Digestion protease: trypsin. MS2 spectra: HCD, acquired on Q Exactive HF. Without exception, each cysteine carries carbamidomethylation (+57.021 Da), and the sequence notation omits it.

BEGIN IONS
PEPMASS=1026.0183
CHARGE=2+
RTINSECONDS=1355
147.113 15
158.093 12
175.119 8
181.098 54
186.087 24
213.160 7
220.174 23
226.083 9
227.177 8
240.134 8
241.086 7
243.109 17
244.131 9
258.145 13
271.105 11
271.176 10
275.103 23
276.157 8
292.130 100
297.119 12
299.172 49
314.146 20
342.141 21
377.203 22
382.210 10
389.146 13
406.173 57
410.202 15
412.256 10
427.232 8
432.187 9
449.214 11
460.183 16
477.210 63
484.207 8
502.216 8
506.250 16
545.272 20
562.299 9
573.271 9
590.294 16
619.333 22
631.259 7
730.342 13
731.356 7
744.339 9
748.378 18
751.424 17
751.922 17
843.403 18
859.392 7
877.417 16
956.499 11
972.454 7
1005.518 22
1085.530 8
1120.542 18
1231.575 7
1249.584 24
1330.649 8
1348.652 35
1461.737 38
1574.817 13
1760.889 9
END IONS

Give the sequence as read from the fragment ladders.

Precursor record: m/z 1026.0183 | charge 2+ | neutral mass 2050.022 Da.

y series, C-terminal residue first, counted from water plus a proton (19.018):
y1 147.113: +128.095 = K
y2 276.157: +129.044 = E
y3 377.203: +101.046 = T
y4 506.250: +129.047 = E
y5 619.333: +113.083 = L/I
y6 748.378: +129.045 = E
y7 877.417: +129.039 = E
y8 1005.518: +128.101 = K
y9 1120.542: +115.024 = D
y10 1249.584: +129.042 = E
y11 1348.652: +99.068 = V
y12 1461.737: +113.085 = L/I
y13 1574.817: +113.080 = L/I
Difference between MH+ and the last y ion: 476.21 = an unresolved gap

Start at 1.007 (a proton) and follow the b series from the N-terminus:
b2 292.130: +291.123 = maybe Q + Y; order not shown
b3 406.173: +114.043 = N
b4 477.210: +71.037 = A
b5 590.294: +113.084 = L/I

Sequence with mass gaps: [gap 291.123]NALLVEDKEELETEK. I and L are not distinguished.

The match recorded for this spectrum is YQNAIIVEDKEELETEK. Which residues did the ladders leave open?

The gap of 291.123 is YQ, calculated 291.122.
Total: 2050.011 Da calculated, 2050.022 Da from the precursor.

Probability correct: 99%
Annotated peaks:
147.11  y1
158.09  internal NA-CO
186.09  internal NA
213.16  internal IV
227.18  internal II
243.11  internal QN
244.13  internal DK
258.15  y2-H2O
275.10  b2-NH3
276.16  y2
292.13  b2
299.17  internal NAI
314.15  internal QNA
377.20  y3
389.15  b3-NH3
406.17  b3
412.26  internal NAII
427.23  internal QNAI
449.21  a4
460.18  b4-NH3
477.21  b4
502.22  internal EDKE
506.25  y4
562.30  a5
573.27  b5-NH3
590.29  b5
619.33  y5
748.38  y6
877.42  y7
1005.52  y8
1120.54  y9
1231.58  y10-H2O
1249.58  y10
1330.65  y11-H2O
1348.65  y11
1461.74  y12
1574.82  y13